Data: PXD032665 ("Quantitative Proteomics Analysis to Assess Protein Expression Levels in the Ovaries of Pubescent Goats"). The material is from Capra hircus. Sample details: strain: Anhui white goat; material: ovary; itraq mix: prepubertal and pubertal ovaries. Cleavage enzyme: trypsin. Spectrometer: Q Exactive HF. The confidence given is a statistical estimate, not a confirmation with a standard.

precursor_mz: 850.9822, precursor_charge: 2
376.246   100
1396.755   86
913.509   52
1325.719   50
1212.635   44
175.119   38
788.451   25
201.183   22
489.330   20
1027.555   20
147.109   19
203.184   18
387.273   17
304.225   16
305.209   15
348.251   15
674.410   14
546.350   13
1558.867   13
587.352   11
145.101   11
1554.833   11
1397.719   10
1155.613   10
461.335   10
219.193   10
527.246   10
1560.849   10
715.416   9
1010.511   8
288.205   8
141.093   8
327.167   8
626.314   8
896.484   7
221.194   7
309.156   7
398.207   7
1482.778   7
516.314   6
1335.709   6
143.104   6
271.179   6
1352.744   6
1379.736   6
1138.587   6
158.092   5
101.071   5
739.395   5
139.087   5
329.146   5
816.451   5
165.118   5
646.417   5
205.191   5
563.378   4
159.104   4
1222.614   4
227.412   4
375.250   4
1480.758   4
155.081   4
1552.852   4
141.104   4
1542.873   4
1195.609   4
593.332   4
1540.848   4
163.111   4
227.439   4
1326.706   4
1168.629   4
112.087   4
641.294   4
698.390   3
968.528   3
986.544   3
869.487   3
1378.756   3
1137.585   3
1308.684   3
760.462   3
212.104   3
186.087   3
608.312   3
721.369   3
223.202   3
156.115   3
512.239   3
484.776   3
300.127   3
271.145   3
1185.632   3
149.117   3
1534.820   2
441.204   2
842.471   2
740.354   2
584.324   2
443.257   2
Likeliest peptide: (+304.21)-ALGQNPTQAEVLR
Est. probability: 99%
PTMs: an iTRAQ 8-plex tag on the N-terminus
Elemental formula: C66[13C]7H125N22[15N]O23
Calculated mass: 1699.9524 Da
Precursor mass error: -1.5 ppm
Matched intensity: 67%
Backbone bonds with an ion: 12 of 12
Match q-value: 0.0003
Annotation: 101.071 = Imm-Q, 112.087 = Imm-R-NH3, 158.092 = y1-NH3, 175.119 = y1, 186.087 = int GQ, 212.104 = int NP, 271.179 = y2-NH3, 288.205 = y2, 300.127 = int GQN, 309.156 = int PTQ-H2O, 327.167 = int PTQ, 329.146 = int QAE, 348.251 = a1, 376.246 = b1, 387.273 = y3, 461.335 = a2, 489.330 = b2, 516.314 = y4, 527.246 = int PTQAE, 546.350 = b3, 587.352 = y5, 626.314 = int PTQAEV, 646.417 = a4, 674.410 = b4, 698.390 = y6-NH3, 715.416 = y6, 760.462 = a5, 788.451 = b5, 816.451 = y7, 842.471 = precursor-NH3++, 896.484 = y8-NH3, 913.509 = y8, 968.528 = b7-H2O, 986.544 = b7, 1010.511 = y9-NH3, 1027.555 = y9, 1137.585 = y10-H2O, 1138.587 = y10-NH3, 1155.613 = y10, 1168.629 = b9-NH3, 1185.632 = b9, 1195.609 = y11-NH3, 1212.635 = y11, 1308.684 = y12-NH3, 1325.719 = y12, 1396.755 = b11-NH3